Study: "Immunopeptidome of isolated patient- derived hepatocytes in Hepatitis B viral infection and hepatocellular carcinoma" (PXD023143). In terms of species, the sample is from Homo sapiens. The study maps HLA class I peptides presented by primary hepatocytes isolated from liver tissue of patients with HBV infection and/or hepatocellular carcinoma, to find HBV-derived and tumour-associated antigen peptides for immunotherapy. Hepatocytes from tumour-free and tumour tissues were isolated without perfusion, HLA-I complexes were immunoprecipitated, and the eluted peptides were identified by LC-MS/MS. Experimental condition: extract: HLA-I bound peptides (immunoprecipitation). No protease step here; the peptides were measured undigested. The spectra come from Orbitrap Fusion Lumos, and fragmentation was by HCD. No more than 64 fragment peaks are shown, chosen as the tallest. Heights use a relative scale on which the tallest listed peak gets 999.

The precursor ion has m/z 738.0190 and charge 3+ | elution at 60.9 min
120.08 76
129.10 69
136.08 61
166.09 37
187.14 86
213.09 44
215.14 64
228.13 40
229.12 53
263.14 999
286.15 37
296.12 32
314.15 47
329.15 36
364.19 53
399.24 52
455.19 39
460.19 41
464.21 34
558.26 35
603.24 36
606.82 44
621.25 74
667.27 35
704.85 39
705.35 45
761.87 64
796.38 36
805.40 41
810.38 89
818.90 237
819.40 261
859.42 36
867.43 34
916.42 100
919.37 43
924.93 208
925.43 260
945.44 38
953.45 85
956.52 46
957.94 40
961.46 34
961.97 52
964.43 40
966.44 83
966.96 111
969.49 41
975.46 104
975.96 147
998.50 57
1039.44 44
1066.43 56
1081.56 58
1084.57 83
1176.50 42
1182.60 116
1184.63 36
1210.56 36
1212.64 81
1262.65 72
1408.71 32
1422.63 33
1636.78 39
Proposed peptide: GAGGALFVHRDTPENNPDTPF (99%)
Bond coverage: 10 of 20; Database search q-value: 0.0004; Source protein: NADH dehydrogenase [ubiquinone] flavoprotein 2, mitochondrial (NDUFV2, P19404)
Peak labels:
120.08 76 F immonium
129.10 69 ?
136.08 61 ?
166.09 37 y1+
187.14 86 ?
213.09 44 internal PD
215.14 64 ?
228.13 40 ?
229.12 53 ?
263.14 999 y2+
286.15 37 a5+
296.12 32 ?
314.15 47 b5+
329.15 36 ?
364.19 53 y3+
399.24 52 ?
455.19 39 internal PENN
460.19 41 ?
464.21 34 ?
558.26 35 y5-H2O+
603.24 36 ?
606.82 44 ?
621.25 74 ?
667.27 35 internal PENNPD
704.85 39 b14++
705.35 45 b14++ isotope
761.87 64 b15++
796.38 36 ?
805.40 41 ?
810.38 89 b16-NH3++
818.90 237 b16++
819.40 261 b16++ isotope
859.42 36 ?
867.43 34 b17++
916.42 100 b18-NH3++
919.37 43 ?
924.93 208 b18++
925.43 260 b18++ isotope
945.44 38 ?
953.45 85 ?
956.52 46 ?
957.94 40 ?
961.46 34 ?
961.97 52 ?
964.43 40 ?
966.44 83 ?
966.96 111 b19-NH3++
969.49 41 ?
975.46 104 b19++
975.96 147 b19++ isotope
998.50 57 ?
1039.44 44 ?
1066.43 56 ?
1081.56 58 b11+
1084.57 83 ?
1176.50 42 ?
1182.60 116 b12+
1184.63 36 ?
1210.56 36 ?
1212.64 81 ?
1262.65 72 ?
1408.71 32 b14+
1422.63 33 ?
1636.78 39 b16+
Probably mixed in: TLTALDRGQQQVF (2+, m/z 738.89): 215.14 [b2+], 956.52 [b9+], 1084.57 [b10+], 1212.64 [b11+], 1262.65 [y11+]